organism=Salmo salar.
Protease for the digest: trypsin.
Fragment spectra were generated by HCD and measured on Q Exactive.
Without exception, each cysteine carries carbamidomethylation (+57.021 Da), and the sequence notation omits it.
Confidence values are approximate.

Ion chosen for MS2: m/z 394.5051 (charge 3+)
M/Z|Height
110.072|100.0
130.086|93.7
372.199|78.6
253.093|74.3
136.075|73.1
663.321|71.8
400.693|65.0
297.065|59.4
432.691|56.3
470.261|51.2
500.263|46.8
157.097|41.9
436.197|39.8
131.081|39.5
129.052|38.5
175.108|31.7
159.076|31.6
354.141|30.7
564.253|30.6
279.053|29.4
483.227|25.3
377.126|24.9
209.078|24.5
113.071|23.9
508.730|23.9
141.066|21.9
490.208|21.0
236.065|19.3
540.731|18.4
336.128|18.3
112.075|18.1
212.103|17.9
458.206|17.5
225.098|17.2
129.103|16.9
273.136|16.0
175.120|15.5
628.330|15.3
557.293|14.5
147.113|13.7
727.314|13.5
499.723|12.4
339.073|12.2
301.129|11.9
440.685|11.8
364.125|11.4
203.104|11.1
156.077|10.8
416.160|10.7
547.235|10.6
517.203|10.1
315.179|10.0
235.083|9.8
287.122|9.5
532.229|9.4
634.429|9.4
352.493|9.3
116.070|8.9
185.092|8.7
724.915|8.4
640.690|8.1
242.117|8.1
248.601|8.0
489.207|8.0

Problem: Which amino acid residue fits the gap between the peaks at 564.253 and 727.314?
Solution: The gap amounts to 163.061; the matching residue is tyrosine (Y) at residue mass 163.063.

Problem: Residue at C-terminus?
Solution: It is arginine (R).

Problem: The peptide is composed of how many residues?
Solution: It contains 10 residues.

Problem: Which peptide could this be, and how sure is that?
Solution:
- TTDHYQGGM(ox)R (99%)

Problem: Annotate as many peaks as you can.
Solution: [(110.072, "imm. H"), (136.075, "imm. Y"), (175.108, "a2"), (175.120, "y1"), (185.092, "b2-18"), (203.104, "b2"), (315.179, "y3-64"), (336.128, "TDH-18 internal"), (354.141, "TDH internal"), (372.199, "y4-64"), (400.693, "y7-64^2"), (432.691, "y7^2"), (436.197, "y4"), (458.206, "y8-64^2"), (490.208, "y8^2"), (508.730, "y9-64^2"), (517.203, "TDHY internal"), (540.731, "y9^2"), (547.235, "y5-17"), (564.253, "y5"), (663.321, "y6-64"), (727.314, "y6")]

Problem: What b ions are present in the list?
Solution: b2.

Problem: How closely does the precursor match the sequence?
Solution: The expected m/z is 394.5050, making the error +0.3 ppm.

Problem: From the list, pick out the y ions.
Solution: y1, y4, y5, y6, y7, y8 and y9.

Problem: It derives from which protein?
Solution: ferroxidase (cp, A0A1S3KL83), residues 755 to 764.